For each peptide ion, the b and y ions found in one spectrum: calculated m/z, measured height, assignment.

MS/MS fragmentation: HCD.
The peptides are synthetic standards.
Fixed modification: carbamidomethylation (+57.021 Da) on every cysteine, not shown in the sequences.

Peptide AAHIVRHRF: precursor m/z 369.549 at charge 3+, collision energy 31
143.081  8 <b2>
230.127  2 <y3(2+)>
280.140  7 <b3>
308.177  2 <y4(2+)>
322.187  100 <y2>
357.712  17 <y5(2+)>
393.224  1 <b4>
414.254  83 <y6(2+)>
459.246  8 <y3>
482.783  82 <y7(2+)>
518.302  39 <y8(2+)>
714.416  2 <y5>

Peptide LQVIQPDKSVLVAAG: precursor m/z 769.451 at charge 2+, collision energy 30
147.076  12 <y2>
218.114  10 <y3>
242.150  100 <b2>
317.182  4 <y4>
341.218  81 <b3>
454.302  24 <b4>
505.287  9 <b9(2+)>
554.822  8 <b10(2+)>
582.361  27 <b5>
611.364  16 <b11(2+)>
660.898  5 <b12(2+)>
696.417  2 <b13(2+)>
922.536  3 <b8>
956.541  15 <y10>
1009.568  7 <b9>
1084.600  2 <y11>
1108.636  21 <b10>
1197.684  2 <y12>
1221.720  24 <b11>
1296.752  5 <y13>
1320.789  4 <b12>
1391.826  3 <b13>

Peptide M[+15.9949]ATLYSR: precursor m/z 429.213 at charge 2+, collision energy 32
175.119  26 <y1>
219.080  45 <b2>
262.151  33 <y2>
269.653  4 <y4(2+)>
320.127  7 <b3>
425.214  89 <y3>
538.298  73 <y4>
639.346  100 <y5>
710.383  37 <y6>